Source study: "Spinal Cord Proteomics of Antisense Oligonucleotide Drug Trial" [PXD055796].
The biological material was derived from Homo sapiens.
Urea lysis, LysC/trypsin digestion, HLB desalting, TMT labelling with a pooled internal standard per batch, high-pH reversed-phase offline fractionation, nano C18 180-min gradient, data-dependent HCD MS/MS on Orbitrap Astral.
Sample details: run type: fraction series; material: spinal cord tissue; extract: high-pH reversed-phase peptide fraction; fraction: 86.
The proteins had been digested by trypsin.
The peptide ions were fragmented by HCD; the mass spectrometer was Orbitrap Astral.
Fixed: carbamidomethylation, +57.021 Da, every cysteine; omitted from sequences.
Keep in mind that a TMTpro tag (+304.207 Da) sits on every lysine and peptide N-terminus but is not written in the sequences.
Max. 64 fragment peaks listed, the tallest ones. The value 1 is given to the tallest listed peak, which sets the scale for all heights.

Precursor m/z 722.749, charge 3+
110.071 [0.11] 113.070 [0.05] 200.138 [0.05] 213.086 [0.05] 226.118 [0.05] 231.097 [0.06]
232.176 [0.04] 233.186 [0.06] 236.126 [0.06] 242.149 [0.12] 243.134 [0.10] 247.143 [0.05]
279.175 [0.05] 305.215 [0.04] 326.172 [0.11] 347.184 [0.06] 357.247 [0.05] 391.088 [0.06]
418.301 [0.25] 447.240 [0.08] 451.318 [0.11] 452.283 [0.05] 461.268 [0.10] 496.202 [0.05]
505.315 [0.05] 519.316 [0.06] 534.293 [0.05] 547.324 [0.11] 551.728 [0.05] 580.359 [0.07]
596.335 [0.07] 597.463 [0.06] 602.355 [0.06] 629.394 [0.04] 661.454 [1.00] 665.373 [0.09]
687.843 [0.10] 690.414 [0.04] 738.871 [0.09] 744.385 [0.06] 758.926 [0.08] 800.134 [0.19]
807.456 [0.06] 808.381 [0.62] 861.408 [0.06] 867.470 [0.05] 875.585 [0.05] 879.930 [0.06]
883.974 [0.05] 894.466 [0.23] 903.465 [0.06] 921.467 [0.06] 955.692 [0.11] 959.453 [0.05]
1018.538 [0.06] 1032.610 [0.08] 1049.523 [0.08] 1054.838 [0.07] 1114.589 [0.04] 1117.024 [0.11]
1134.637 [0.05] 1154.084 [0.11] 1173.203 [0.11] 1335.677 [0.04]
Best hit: IDCDIQLETIPLK - 0.99
Modified residues: only the fixed ones | Molecular formula: C84[13C]14H166N18[15N]4O29S | Calculated mass: 2165.2263 Da | Backbone bonds with an ion: 7 of 12 | Source protein: Intermembrane lipid transfer protein VPS13D (VPS13D, Q5THJ4) | Protein positions: 265-277
Peak assignments:
  305.215 whole tag
  391.088 DCD internal
  418.301 b1
  451.318 y1
  661.454 y3
  808.381 b4
  875.585 y5
  903.465 b5-H2O
  921.467 b5
  1049.523 b6